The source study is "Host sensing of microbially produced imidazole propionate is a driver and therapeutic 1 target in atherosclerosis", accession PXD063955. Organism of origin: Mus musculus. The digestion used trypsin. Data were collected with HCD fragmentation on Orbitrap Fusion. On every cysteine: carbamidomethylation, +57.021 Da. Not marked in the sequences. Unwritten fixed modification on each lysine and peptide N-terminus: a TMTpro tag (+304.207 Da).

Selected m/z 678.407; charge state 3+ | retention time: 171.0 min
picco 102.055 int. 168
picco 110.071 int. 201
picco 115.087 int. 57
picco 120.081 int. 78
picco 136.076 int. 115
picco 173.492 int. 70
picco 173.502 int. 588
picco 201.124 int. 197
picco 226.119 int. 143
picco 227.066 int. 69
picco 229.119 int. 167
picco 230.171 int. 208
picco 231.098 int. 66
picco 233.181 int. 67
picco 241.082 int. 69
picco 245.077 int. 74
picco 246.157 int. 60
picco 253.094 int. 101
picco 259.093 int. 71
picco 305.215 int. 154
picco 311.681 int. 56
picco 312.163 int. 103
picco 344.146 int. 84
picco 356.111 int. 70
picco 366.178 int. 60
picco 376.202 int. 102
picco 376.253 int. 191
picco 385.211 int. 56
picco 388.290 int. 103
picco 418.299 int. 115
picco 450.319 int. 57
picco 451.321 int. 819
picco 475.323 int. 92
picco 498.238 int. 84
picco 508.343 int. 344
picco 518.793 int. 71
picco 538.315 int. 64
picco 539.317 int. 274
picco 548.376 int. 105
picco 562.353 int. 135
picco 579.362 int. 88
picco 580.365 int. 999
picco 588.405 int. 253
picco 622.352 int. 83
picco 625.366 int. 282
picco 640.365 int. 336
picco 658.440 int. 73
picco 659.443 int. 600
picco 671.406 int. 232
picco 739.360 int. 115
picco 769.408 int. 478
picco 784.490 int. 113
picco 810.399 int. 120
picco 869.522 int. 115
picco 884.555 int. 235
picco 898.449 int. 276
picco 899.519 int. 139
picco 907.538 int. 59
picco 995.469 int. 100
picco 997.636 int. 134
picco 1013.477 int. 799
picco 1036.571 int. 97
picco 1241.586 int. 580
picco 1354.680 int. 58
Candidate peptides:
1) LGLAPQIHDLYGK [99%]
Chemical formula: C82[13C]14H155N19[15N]4O24; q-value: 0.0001; Protein: IQ motif containing GTPase activating protein 3 (Iqgap3, F8VQ29); Position in protein: 152-164; Observed mass: 2032.199 Da
Peak labels:
picco 102.055 int. 168 <n/a>
picco 110.071 int. 201 <imm(H)>
picco 115.087 int. 57 <n/a>
picco 120.081 int. 78 <n/a>
picco 136.076 int. 115 <imm(Y)>
picco 173.492 int. 70 <n/a>
picco 173.502 int. 588 <n/a>
picco 201.124 int. 197 <n/a>
picco 226.119 int. 143 <n/a>
picco 227.066 int. 69 <n/a>
picco 229.119 int. 167 <n/a>
picco 230.171 int. 208 <n/a>
picco 231.098 int. 66 <n/a>
picco 233.181 int. 67 <n/a>
picco 241.082 int. 69 <n/a>
picco 245.077 int. 74 <n/a>
picco 246.157 int. 60 <n/a>
picco 253.094 int. 101 <n/a>
picco 259.093 int. 71 <n/a>
picco 305.215 int. 154 <intact tag>
picco 311.681 int. 56 <n/a>
picco 312.163 int. 103 <n/a>
picco 344.146 int. 84 <n/a>
picco 356.111 int. 70 <n/a>
picco 366.178 int. 60 <internal IHD>
picco 376.202 int. 102 <n/a>
picco 376.253 int. 191 <n/a>
picco 385.211 int. 56 <n/a>
picco 388.290 int. 103 <n/a>
picco 418.299 int. 115 <b1>
picco 450.319 int. 57 <n/a>
picco 451.321 int. 819 <y1>
picco 475.323 int. 92 <b2>
picco 498.238 int. 84 <n/a>
picco 508.343 int. 344 <y2>
picco 518.793 int. 71 <y6++>
picco 538.315 int. 64 <n/a>
picco 539.317 int. 274 <n/a>
picco 548.376 int. 105 <n/a>
picco 562.353 int. 135 <n/a>
picco 579.362 int. 88 <n/a>
picco 580.365 int. 999 <n/a>
picco 588.405 int. 253 <b3>
picco 622.352 int. 83 <n/a>
picco 625.366 int. 282 <b9++>
picco 640.365 int. 336 <n/a>
picco 658.440 int. 73 <n/a>
picco 659.443 int. 600 <b4>
picco 671.406 int. 232 <y3>
picco 739.360 int. 115 <n/a>
picco 769.408 int. 478 <n/a>
picco 784.490 int. 113 <y4>
picco 810.399 int. 120 <n/a>
picco 869.522 int. 115 <n/a>
picco 884.555 int. 235 <b6>
picco 898.449 int. 276 <n/a>
picco 899.519 int. 139 <y5>
picco 907.538 int. 59 <n/a>
picco 995.469 int. 100 <n/a>
picco 997.636 int. 134 <b7>
picco 1013.477 int. 799 <n/a>
picco 1036.571 int. 97 <y6>
picco 1241.586 int. 580 <n/a>
picco 1354.680 int. 58 <n/a>